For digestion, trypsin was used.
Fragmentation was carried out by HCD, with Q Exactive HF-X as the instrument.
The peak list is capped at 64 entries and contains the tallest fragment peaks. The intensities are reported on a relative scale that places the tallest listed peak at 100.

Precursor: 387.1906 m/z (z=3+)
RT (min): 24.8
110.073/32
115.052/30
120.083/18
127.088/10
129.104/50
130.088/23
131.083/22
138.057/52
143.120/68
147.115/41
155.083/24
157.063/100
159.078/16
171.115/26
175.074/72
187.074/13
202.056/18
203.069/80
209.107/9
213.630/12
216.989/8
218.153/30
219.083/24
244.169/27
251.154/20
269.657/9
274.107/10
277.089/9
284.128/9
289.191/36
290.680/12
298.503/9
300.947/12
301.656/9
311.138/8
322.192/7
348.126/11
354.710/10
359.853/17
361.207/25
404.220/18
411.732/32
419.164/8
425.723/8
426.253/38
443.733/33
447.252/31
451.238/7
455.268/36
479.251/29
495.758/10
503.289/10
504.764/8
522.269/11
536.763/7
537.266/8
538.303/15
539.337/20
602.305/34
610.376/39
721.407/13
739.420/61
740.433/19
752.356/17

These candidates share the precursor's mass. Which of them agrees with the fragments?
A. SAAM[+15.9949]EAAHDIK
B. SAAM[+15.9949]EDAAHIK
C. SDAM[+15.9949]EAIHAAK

C
A count of matched b and y ions gives 3 for A, 4 for B and 13 for C.

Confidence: 0.99
Peak assignments: 203.069 -> b2 | 175.074 -> a2 | 739.420 -> y7 | 129.104 -> y1-H2O | 147.115 -> y1 | 610.376 -> y6 | 426.253 -> y4 | 289.191 -> y3 | 443.733 -> y8(2+) | 110.073 -> H immonium | 411.732 -> y8-CH4SO(2+) | 447.252 -> y9-CH4SO(2+) | 218.153 -> y2 | 479.251 -> y9(2+) | 361.207 -> y7-H2O(2+) | 130.088 -> y1-NH3 | 539.337 -> y5 | 721.407 -> y7-H2O | 213.630 -> y4(2+) | 348.126 -> internal AM[+15.9949]E | 274.107 -> b3 | 504.764 -> y10-CH4SO(2+) | 537.266 -> y10(2+) isotope | 419.164 -> internal AM[+15.9949]EA | 536.763 -> y10(2+) | 322.192 -> internal AIH | 451.238 -> internal EAIH